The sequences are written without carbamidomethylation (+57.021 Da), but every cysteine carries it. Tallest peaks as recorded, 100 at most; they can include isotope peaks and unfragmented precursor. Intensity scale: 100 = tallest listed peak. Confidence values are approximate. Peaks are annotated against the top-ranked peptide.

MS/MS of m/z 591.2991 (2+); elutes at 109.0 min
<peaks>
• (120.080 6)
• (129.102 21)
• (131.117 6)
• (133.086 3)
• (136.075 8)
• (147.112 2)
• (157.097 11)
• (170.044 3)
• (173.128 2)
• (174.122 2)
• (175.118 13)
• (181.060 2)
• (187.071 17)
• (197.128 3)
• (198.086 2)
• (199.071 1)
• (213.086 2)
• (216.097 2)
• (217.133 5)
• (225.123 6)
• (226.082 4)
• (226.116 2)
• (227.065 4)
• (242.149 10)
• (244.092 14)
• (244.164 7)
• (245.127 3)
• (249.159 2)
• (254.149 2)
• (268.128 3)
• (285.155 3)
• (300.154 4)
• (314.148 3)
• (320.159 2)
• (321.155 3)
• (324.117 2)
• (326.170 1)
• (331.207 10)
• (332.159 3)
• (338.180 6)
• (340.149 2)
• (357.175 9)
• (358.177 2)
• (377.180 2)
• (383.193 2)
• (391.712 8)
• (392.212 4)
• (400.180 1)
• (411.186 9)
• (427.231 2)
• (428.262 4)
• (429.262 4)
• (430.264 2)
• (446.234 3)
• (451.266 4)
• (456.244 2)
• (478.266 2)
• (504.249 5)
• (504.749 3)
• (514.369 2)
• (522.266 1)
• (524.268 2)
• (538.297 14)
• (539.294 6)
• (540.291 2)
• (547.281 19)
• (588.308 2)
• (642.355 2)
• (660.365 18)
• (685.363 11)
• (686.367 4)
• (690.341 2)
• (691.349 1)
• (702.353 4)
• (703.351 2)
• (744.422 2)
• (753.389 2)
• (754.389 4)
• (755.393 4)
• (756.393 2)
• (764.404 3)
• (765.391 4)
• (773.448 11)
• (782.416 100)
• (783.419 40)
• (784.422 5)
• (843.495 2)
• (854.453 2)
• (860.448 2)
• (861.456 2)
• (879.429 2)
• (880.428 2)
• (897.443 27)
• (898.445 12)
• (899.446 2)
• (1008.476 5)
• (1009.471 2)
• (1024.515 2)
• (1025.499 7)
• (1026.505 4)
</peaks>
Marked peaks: 175.118 (y1 +R) | 338.180 (y2 +Y) | 451.266 (y3 +L) | 538.297 (y4 +S) | 685.363 (y5 +F) | 782.416 (y6 +P) | 391.712 (y6²⁺) | 897.443 (y7 +D) | 1025.499 (y8 +Q) | 157.097 (b1 +(carb)-L) | 285.155 (b2 +Q) | 400.180 (b3 +D) | 321.155 (y2-NH3) | 764.404 (y6-H2O) | 765.391 (y6-NH3) | 879.429 (y7-H2O) | 1008.476 (y8-NH3) | 504.249 (y8-H2O²⁺) | 268.128 (b2-NH3) | 129.102 (a1) | 213.086 (internal-DP) | 216.097 (internal-QD-CO) | 217.133 (internal-PF-CO) | 244.092 (internal-QD) | 245.127 (internal-PF) | 314.148 (internal-PFS-H2O) | 332.159 (internal-PFS) | 120.080 (F immonium) | 136.075 (Y immonium) | 392.212 (y6²⁺+i) | 504.749 (y8-H2O²⁺+i) | 686.367 (y5+i) | 783.419 (y6+i) | 784.422 (y6+2i) | 880.428 (y7-H2O+i) | 898.445 (y7+i) | 899.446 (y7+2i) | 1009.471 (y8-NH3+i) | 1026.505 (y8+i)
Peptide: (carb)-LQDPFSLYR
Certainty: 99%
Other candidates: none found
Modifications: carbamylation on the N-terminus | Monoisotopic mass: 1180.5877 Da | Precursor error: -3.4 ppm | Source protein: Succinate dehydrogenase [ubiquinone] iron-sulfur subunit, mitochondrial (SDHB, P21912) | Position in protein: 234-242 | Neutral mass: 1180.584 Da | Residues the ladder does not order: none

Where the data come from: The material is from Homo sapiens. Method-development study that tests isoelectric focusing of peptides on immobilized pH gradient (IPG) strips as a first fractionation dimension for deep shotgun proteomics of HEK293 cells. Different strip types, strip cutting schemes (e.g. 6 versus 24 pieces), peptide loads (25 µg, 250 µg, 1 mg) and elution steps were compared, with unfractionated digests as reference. Sample conditions: run type: fraction series; strain: HEK293; material: cells; dose: 1 mg peptide; fraction: 01. The protease here was trypsin. Frag. method: HCD.